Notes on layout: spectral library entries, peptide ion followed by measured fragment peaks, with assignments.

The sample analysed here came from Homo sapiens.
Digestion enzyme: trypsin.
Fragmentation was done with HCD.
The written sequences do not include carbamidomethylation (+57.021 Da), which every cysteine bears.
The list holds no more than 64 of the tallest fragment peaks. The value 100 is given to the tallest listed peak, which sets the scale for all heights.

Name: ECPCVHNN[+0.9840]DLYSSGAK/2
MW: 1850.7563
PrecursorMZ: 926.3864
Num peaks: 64
129.0658 40 internal GA
129.1022 52 y1-H2O
130.0864 26 y1-NH3
136.0758 26 immonium Y
138.0554 11
147.0766 8
147.1126 38 y1
155.0813 8
167.0815 8
171.0764 8
175.1186 10
204.0858 11
218.1502 11 y2
226.1180 8
230.0955 24 internal CP-CO
244.0730 7
252.1074 9 internal HN
258.0901 62 internal CP
258.1445 7 y3-NH3
260.0861 8
266.1502 10
272.0694 7 b2-H2O
275.1717 37 y3
287.1230 7
290.0799 40 b2
325.1513 9
329.1626 10
357.1579 33 internal PCV
362.2029 43 y4
429.2085 8
447.2190 18
449.2345 56 y5
494.2177 11 internal PCVH
612.2976 22 y6
683.3186 9
716.3558 7
725.3801 28 y7
758.3098 8
781.8478 47 y14^2+
823.4169 10
840.4182 40 y8
875.9364 11
909.4403 8
917.8774 9 precursor-NH3^2+
938.4438 8
951.3965 7
955.4322 39 y9
956.4528 25
969.4813 7
1013.5330 7
1031.5410 100
1052.4506 10 y10-NH3
1069.4819 49 y10
1139.5674 8
1202.5244 7
1206.5337 67 y11
1218.0576 7
1305.6202 17 y12
1418.5902 7
1464.7278 7
1545.6089 7
1549.6433 8
1562.6780 17 y14
1563.7058 18
Est. probability: 98%

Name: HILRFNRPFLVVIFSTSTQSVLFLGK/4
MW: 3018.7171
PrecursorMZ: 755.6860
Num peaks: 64
120.0808 48 immonium F
125.0710 5
129.1022 16 y1-H2O
130.0862 6 y1-NH3
143.0814 5
147.1125 8 y1
171.0762 15
186.1235 10 y2-H2O
187.1077 7 y2-NH3
204.1340 40 y2
230.1130 6 internal TQ
233.1643 9 internal FL-CO
261.1592 10 internal FL
300.1911 7 y3-NH3
317.2177 32 y3
411.2231 6
429.2498 8
437.2617 5 y8-H2O^2+
464.2863 40 y4
498.3009 11 b12^3+
498.6352 14 b12^3+ isotope
536.3290 6
577.3701 33 y5
639.3680 5 b10-NH3^2+
647.8819 5 b10^2+
676.4396 17 y6
683.4144 9
688.8994 7 b11-NH3^2+
689.4022 7 b11-NH3^2+ isotope
697.4142 26 b11^2+
732.9507 23
733.4516 24
738.4361 8 b12-NH3^2+
746.9479 80 b12^2+
747.4494 84 b12^2+ isotope
763.4699 44 y7
789.4916 26
803.4894 75 b13^2+
803.9904 100 b13^2+ isotope
863.0258 15
863.5281 19
874.5060 15 y8-NH3
877.0237 42 b14^2+
891.5295 15 y8
906.5405 6
907.0455 9
911.5340 32 b15-H2O^2+
920.5370 12 b15^2+
921.0402 15 b15^2+ isotope
949.0554 6
949.5540 9
957.0657 7
957.5666 11
962.0593 16 b16-H2O^2+
971.0673 5 b16^2+
971.5646 10 b16^2+ isotope
992.5753 12 y9
1005.5767 15 b17-H2O^2+
1006.0768 21 b17-H2O^2+ isotope
1026.5605 5
1056.0978 6 b18-H2O^2+
1056.6035 9 b18-H2O^2+ isotope
1079.6074 8 y10
1163.6427 6
Est. probability: 99%